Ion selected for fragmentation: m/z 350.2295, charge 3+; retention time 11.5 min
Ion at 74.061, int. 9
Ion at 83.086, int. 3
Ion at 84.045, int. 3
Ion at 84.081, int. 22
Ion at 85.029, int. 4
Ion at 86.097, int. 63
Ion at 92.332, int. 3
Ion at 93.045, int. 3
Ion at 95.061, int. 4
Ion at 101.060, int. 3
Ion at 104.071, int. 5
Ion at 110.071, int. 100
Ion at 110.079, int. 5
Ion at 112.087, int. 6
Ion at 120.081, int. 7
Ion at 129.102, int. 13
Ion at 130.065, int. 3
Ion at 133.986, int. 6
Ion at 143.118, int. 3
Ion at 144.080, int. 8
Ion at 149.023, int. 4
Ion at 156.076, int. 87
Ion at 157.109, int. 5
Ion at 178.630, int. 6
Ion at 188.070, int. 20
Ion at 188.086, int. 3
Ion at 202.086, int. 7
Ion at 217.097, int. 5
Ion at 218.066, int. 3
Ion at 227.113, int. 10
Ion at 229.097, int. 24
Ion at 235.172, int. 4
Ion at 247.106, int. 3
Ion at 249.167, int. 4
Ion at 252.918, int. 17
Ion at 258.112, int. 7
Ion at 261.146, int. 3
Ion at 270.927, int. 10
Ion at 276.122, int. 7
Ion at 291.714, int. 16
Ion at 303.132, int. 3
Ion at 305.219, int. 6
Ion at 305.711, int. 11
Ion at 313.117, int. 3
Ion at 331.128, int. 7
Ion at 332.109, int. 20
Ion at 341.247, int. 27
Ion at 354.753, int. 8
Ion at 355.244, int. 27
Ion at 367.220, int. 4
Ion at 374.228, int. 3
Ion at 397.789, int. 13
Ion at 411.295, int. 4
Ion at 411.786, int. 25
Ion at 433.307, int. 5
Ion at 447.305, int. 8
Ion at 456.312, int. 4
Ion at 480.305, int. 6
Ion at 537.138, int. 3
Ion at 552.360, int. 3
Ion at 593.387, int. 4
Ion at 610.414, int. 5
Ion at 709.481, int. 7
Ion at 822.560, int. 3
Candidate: RRALIVLAH
Match probability: 99%
Modified residues: none
Elemental formula: C47H85N17O10
Precursor error: +0.1 ppm
Bonds covered: 6 of 8
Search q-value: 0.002
From protein: NAD(P)H dehydrogenase [quinone] 1 (NQO1, P15559)
Taxon: Homo sapiens
Ions assigned: imm(L/I) (86.097) | imm(H) (110.071) | imm(R-NH3) (112.087) | y1 (156.076) | b2²⁺ (157.109) | y2 (227.113) | b4²⁺ (249.167) | b5²⁺ (305.711) | b6²⁺ (355.244) | b3-NH3 (367.220) | b7²⁺ (411.786) | b8²⁺ (447.305) | b4-NH3 (480.305) | b5-NH3 (593.387) | b5 (610.414) | b6 (709.481) | b7 (822.560)

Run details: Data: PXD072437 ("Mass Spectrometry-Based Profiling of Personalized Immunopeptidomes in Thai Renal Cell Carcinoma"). Organism of origin: Homo sapiens. The sample: material: kidney tumour tissue; clinical group: renal cell carcinoma; extract: HLA class I immunopeptides (W6/32 immunoprecipitation); fraction: 2. Digestion protocol: none (no protease). Measurements were performed with Q Exactive HF as the instrument.